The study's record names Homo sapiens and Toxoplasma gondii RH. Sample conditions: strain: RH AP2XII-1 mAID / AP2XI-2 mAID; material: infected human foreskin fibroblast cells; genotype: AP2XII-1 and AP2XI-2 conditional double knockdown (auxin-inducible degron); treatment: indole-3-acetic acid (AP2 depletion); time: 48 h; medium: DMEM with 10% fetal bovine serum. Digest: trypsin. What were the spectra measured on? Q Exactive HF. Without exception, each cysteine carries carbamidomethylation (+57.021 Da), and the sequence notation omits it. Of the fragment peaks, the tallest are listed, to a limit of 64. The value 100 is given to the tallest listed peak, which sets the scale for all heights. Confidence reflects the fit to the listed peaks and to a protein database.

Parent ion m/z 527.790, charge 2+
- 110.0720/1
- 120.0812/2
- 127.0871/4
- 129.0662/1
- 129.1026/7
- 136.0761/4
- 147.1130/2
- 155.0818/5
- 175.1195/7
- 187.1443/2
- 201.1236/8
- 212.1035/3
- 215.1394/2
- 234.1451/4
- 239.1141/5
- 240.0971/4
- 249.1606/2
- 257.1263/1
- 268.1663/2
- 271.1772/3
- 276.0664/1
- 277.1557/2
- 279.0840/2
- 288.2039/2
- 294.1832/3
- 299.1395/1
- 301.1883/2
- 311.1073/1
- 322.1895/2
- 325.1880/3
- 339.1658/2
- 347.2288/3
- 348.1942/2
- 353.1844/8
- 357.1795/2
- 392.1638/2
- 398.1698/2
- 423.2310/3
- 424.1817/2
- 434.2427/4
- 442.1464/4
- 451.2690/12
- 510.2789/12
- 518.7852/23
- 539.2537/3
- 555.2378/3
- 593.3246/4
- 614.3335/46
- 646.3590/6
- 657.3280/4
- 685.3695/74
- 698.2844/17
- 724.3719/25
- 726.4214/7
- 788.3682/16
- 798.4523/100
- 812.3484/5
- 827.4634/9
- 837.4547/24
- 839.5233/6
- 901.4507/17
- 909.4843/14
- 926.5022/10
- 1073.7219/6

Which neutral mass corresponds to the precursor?
1053.565 Da, found by subtracting 1.00728 from the m/z and multiplying the difference by 2.

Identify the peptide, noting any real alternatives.
QQLAYYLR (confidence 99%)

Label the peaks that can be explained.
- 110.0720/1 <unknown>
- 120.0812/2 <unknown>
- 127.0871/4 <unknown>
- 129.0662/1 <unknown>
- 129.1026/7 <unknown>
- 136.0761/4 <immonium Y>
- 147.1130/2 <unknown>
- 155.0818/5 <unknown>
- 175.1195/7 <y1>
- 187.1443/2 <unknown>
- 201.1236/8 <unknown>
- 212.1035/3 <unknown>
- 215.1394/2 <unknown>
- 234.1451/4 <unknown>
- 239.1141/5 <b2-H2O>
- 240.0971/4 <b2-NH3>
- 249.1606/2 <internal-YL-CO>
- 257.1263/1 <b2>
- 268.1663/2 <unknown>
- 271.1772/3 <y2-NH3>
- 276.0664/1 <unknown>
- 277.1557/2 <internal-YL>
- 279.0840/2 <unknown>
- 288.2039/2 <y2>
- 294.1832/3 <unknown>
- 299.1395/1 <unknown>
- 301.1883/2 <unknown>
- 311.1073/1 <unknown>
- 322.1895/2 <unknown>
- 325.1880/3 <unknown>
- 339.1658/2 <unknown>
- 347.2288/3 <unknown>
- 348.1942/2 <internal-LAY>
- 353.1844/8 <b3-NH3>
- 357.1795/2 <unknown>
- 392.1638/2 <unknown>
- 398.1698/2 <internal-AYY>
- 423.2310/3 <b4-H2O>
- 424.1817/2 <unknown>
- 434.2427/4 <y3-NH3>
- 442.1464/4 <unknown>
- 451.2690/12 <y3>
- 510.2789/12 <unknown>
- 518.7852/23 <prec-H2O^2>
- 539.2537/3 <unknown>
- 555.2378/3 <unknown>
- 593.3246/4 <unknown>
- 614.3335/46 <y4>
- 646.3590/6 <unknown>
- 657.3280/4 <unknown>
- 685.3695/74 <y5>
- 698.2844/17 <unknown>
- 724.3719/25 <unknown>
- 726.4214/7 <unknown>
- 788.3682/16 <unknown>
- 798.4523/100 <y6>
- 812.3484/5 <unknown>
- 827.4634/9 <unknown>
- 837.4547/24 <unknown>
- 839.5233/6 <unknown>
- 901.4507/17 <unknown>
- 909.4843/14 <y7-NH3>
- 926.5022/10 <y7>
- 1073.7219/6 <unknown>
Probably mixed in: GPLMM(ox)YISK [z=2] - 147.1130 y1 | 155.0818 b2 | 234.1451 y2 | 268.1663 b3 | 347.2288 y3 | 657.3280 y5 | 788.3682 y6 | 901.4507 y7